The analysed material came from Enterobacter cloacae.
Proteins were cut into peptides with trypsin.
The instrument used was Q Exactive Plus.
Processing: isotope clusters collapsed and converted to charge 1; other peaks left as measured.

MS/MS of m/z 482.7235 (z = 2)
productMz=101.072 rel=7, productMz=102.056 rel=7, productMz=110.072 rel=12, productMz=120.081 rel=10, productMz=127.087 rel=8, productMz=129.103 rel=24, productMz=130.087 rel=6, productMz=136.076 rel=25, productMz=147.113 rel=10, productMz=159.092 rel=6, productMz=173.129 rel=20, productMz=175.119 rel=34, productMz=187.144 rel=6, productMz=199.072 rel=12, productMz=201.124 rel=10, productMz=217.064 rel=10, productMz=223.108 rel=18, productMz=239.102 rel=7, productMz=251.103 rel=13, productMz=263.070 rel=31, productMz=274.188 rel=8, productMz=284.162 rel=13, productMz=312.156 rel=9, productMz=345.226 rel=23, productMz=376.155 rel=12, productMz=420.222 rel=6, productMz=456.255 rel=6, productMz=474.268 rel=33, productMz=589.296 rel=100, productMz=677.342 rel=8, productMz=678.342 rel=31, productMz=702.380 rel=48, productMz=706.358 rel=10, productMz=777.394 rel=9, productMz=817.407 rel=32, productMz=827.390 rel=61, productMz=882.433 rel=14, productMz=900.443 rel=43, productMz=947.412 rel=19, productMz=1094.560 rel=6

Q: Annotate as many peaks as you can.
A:
- 589.296: y5
- 702.380: y6
- 175.119: y1
- 474.268: y4
- 817.407: y7
- 263.070: b2
- 345.226: y3
- 376.155: b3
- 199.072: b2-CH4SO
- 312.156: b3-CH4SO
- 274.188: y2
- 102.056: Imm-E
- 456.255: y4-H2O

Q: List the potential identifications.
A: M(ox)DLDEAVR [99%]

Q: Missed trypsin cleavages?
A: No missed sites.

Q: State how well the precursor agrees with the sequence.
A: That is an error of -0.7 ppm, since the calculated m/z is 482.7238.

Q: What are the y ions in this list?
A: y1, y2, y3, y4, y5, y6 and y7.